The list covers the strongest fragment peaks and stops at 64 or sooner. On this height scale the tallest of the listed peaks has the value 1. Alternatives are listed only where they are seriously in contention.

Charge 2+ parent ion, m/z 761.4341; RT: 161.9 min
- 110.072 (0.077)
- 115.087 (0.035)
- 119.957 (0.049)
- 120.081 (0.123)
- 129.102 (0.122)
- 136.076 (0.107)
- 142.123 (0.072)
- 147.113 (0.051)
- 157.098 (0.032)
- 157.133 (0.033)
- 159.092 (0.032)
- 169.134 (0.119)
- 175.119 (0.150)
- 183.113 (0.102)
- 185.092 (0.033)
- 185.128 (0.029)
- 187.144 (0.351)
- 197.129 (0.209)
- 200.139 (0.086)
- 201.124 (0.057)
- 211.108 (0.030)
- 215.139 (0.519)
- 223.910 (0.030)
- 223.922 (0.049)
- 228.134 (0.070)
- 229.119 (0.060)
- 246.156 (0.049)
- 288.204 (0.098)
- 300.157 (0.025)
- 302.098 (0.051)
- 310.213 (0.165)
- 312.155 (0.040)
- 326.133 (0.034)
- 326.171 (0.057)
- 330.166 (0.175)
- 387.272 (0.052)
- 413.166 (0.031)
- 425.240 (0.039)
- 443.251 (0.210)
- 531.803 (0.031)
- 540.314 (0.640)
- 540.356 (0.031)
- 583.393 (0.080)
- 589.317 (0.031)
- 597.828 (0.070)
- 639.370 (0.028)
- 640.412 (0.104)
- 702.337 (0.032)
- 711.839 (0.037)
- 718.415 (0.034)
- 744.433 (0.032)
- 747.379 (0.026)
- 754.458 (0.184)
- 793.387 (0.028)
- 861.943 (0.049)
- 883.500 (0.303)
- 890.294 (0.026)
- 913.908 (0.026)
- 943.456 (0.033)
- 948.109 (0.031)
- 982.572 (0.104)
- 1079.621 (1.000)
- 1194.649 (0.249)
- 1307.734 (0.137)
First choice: ITLDPVENGPVVLR, probability 99%
Modifications: none | Formula: C68H116N18O21 | Calculated monoisotopic mass: 1520.8562 Da | Precursor error: -1.7 ppm | Protein match: GST-containing FLYWCH zinc-finger protein (gfzf, Q6NP69) | Location: 412-425 | Taxon: Drosophila melanogaster | Neutral mass: 1520.854 Da
Labelled peaks:
| m/z | ion |
|---|---|
| 175.119 | y1 |
| 288.204 | y2 |
| 387.272 | y3 |
| 583.393 | y5 |
| 640.412 | y6 |
| 754.458 | y7 |
| 883.500 | y8 |
| 982.572 | y9 |
| 1079.621 | y10 |
| 540.314 | y10++ |
| 1194.649 | y11 |
| 597.828 | y11++ |
| 1307.734 | y12 |
| 215.139 | b2 |
| 443.251 | b4 |
| 639.370 | b6 |
| 531.803 | y10-NH3++ |
| 589.317 | y11-NH3++ |
| 197.129 | b2-H2O |
| 310.213 | b3-H2O |
| 425.240 | b4-H2O |
| 187.144 | a2 |
| 201.124 | internal-LD-CO |
| 229.119 | internal-LD |
| 312.155 | internal-DPV |
| 326.171 | internal-LDP |
| 330.166 | internal-TLD |

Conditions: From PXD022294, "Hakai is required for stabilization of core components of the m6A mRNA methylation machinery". Sample origin: Drosophila melanogaster. The sample: strain: S2R+; material: cells; genotype: control knockdown (lacZ dsRNA). The protease used was trypsin. MS/MS on Q Exactive Plus, fragmentation by HCD.